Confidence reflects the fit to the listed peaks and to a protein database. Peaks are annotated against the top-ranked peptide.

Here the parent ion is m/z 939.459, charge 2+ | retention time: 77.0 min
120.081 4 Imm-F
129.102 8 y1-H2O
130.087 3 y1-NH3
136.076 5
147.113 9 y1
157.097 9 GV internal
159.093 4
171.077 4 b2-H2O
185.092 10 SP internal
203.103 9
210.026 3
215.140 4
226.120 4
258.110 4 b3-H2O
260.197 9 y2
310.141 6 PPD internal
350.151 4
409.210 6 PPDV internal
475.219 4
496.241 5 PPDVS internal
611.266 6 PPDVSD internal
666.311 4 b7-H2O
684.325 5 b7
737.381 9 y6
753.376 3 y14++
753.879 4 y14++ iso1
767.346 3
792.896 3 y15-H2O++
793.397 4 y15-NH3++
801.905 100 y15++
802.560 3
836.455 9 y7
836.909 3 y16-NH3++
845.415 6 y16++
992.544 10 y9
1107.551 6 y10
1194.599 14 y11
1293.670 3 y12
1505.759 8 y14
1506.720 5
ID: TSSPPDVSDGVVSNFELK - 99%
Molecular formula: C81H128N20O31
Monoisotopic mass: 1876.9054 Da
Intensity explained: 85%
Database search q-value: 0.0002
Precursor neutral mass: 1876.903 Da
Residues the ladder does not order: T1-S2, P5-D6, G10-V11, S13-E16

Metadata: Source species: Marchantia polymorpha. The study sets up miniTurbo-based proximity biotin labelling in the liverwort Marchantia polymorpha, using the plasma membrane SNARE proteins MpSYP12A and MpSYP13B as baits. Streptavidin pulldowns are compared with a Myc co-immunoprecipitation approach to identify candidate interactors of each SNARE. Proteolysis: trypsin. Tandem mass spectra were obtained on Q Exactive by means of HCD fragmentation.